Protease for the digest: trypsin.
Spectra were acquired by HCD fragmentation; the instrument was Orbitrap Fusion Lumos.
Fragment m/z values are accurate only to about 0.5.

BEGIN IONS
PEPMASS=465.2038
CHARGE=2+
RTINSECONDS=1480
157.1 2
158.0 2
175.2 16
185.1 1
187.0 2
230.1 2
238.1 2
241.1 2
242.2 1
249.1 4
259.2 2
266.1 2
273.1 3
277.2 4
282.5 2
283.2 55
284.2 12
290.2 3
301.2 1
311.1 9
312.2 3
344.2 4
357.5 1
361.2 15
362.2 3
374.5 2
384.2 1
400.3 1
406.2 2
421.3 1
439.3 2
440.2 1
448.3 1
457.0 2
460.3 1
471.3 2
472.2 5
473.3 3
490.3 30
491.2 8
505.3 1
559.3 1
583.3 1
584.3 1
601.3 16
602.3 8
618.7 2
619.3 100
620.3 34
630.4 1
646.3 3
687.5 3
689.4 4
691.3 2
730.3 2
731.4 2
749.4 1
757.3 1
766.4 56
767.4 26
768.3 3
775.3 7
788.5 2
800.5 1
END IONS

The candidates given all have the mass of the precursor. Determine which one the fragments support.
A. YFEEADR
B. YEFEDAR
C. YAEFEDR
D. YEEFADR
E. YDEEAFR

Selected: A, YFEEADR. Counting the matched b and y ions gives 8 for A, 5 for B, 4 for C, 4 for D and 2 for E.

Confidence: high, 99%
Annotated peaks: 175.2 y1 | 290.2 y2 | 361.2 y3 | 490.3 y4 | 619.3 y5 | 766.4 y6 | 311.1 b2 | 273.1 y2-17 | 344.2 y3-17 | 472.2 y4-18 | 601.3 y5-18 | 283.2 a2 | 362.2 y3 13C | 491.2 y4 13C | 620.3 y5 13C | 767.4 y6 13C